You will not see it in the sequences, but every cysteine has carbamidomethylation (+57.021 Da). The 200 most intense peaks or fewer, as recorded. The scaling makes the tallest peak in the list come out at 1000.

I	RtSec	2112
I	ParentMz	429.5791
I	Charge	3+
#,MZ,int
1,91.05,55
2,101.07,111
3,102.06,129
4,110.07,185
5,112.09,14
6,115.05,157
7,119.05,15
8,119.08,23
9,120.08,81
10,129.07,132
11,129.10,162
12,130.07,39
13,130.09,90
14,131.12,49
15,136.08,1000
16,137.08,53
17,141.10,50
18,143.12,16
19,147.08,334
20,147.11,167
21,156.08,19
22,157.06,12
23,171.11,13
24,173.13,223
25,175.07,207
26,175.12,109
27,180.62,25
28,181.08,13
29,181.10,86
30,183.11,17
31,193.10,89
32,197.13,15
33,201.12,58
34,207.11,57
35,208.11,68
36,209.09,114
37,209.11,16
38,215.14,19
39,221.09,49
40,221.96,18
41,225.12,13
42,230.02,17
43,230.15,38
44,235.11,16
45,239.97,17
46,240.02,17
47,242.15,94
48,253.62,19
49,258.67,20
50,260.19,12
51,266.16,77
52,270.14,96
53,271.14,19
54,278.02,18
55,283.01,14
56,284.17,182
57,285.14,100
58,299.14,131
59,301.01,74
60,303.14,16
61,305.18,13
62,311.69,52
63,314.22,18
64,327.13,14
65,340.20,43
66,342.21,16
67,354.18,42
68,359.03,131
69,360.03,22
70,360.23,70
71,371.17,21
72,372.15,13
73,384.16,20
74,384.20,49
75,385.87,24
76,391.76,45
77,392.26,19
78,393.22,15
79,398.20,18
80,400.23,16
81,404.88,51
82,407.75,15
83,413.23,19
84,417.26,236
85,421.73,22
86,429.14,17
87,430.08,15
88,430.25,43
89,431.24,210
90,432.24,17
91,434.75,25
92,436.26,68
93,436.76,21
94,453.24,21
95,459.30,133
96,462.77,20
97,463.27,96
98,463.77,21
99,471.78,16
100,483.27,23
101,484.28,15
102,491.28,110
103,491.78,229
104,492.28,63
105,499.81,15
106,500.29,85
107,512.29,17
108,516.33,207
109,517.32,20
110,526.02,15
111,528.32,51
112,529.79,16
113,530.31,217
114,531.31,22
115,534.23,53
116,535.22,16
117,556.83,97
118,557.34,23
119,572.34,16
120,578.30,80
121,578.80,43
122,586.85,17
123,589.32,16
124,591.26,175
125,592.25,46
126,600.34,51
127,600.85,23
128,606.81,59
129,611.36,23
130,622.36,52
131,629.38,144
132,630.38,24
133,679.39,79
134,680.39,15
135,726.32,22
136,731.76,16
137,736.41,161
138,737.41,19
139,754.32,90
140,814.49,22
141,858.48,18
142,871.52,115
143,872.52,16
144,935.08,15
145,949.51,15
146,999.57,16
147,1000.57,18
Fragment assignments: 101.07 Imm-Q, 110.07 Imm-H, 120.08 Imm-F, 129.10 y(1)-18, 130.09 y(1)-17, 147.08 a(2), 147.11 y(1), 157.06 b(2)-18, 175.07 b(2), 266.16 y(2)-18, 270.14 b(3)-18, 284.17 y(2), 384.20 internal-VFH, 398.20 b(4)-18, 413.23 y(3)-18, 431.24 y(3), 432.24 y(3) M+1, 436.26 y(6)(2+), 436.76 y(6)(2+) M+1, 483.27 internal-VVFH, 491.78 y(7)-17(2+), 492.28 y(7)-17(2+) M+1, 500.29 y(7)(2+), 530.31 y(4), 531.31 y(4) M+1, 556.83 y(8)(2+), 557.34 y(8)(2+) M+1, 600.34 y(9)(2+), 600.85 y(9)(2+) M+1, 629.38 y(5), 630.38 y(5) M+1, 871.52 y(6), 872.52 y(6) M+1, 999.57 y(7)
Proposed sequence: SSIQK[GG]VVFHK, probability 0.99
Modified residues: a diglycine remnant of ubiquitin on K5 | Formula: C58H95N17O16 | Theoretical neutral mass: 1285.7143 Da | Precursor mass error: +0.9 ppm | Share of listed intensity explained: 34% | Backbone bonds with an ion: 9 of 9 | Stretches of unproven order: none

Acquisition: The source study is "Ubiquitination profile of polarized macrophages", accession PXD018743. Source species: Mus musculus. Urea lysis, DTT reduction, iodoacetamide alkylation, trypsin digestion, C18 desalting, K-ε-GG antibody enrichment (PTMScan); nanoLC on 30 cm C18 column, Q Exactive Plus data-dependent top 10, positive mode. The sample: material: macrophages; treatment: interleukin-4; extract: K-ε-GG ubiquitin remnant peptide enrichment. The digest was prepared with trypsin. Tandem mass spectra were obtained by HCD.